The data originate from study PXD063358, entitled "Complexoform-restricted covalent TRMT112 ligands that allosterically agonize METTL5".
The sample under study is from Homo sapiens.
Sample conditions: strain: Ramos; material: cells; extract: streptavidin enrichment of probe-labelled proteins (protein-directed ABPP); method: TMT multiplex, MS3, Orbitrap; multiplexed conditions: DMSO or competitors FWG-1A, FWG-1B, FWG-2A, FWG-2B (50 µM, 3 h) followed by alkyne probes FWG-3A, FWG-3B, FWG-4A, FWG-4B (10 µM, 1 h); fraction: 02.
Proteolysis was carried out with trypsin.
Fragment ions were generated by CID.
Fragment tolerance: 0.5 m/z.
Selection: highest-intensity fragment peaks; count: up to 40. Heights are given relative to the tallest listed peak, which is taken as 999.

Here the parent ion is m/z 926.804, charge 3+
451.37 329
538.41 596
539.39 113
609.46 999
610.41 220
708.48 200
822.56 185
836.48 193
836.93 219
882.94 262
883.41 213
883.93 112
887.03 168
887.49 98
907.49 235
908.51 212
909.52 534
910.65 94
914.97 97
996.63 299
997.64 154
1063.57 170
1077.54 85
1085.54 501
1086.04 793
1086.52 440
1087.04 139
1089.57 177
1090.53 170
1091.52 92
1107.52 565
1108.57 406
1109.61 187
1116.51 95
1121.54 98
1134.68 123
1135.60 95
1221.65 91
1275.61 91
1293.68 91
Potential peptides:
* M(+15.99)SGDLSSNVTVSVTSSTISSNVASK(+304.21): 0.99
Formula: C107[13C]7H197N29[15N]2O46S
Calculated mass: 2777.3925 Da
Share of listed intensity explained: 63%
Cleavages seen: 10 of 24
Protein: Keratin, type II cytoskeletal 2 epidermal (KRT2, P35908)
Position in protein: 491-515
Taxon: Homo sapiens
Residues the ladder does not order: M1-V9, T10-V11, S12-V13, T14-I18
Annotated peaks: 609.46 [y3] | 538.41 [y2] | 1107.52 [b11] | 909.52 [y6] | 1085.54 [b22^2] | 1108.57 [b11 iso1] | 451.37 [y1] | 996.63 [y7] | 882.94 [b18-H2O^2] | 907.49 [b9] | 610.41 [y3 iso1] | 836.93 [y14^2] | 708.48 [y4] | 822.56 [y5] | 1089.57 [b11-H2O] | 997.64 [y7 iso1] | 539.39 [y2 iso1] | 910.65 [y6 iso1] | 1293.68 [b13] | 1275.61 [b13-H2O]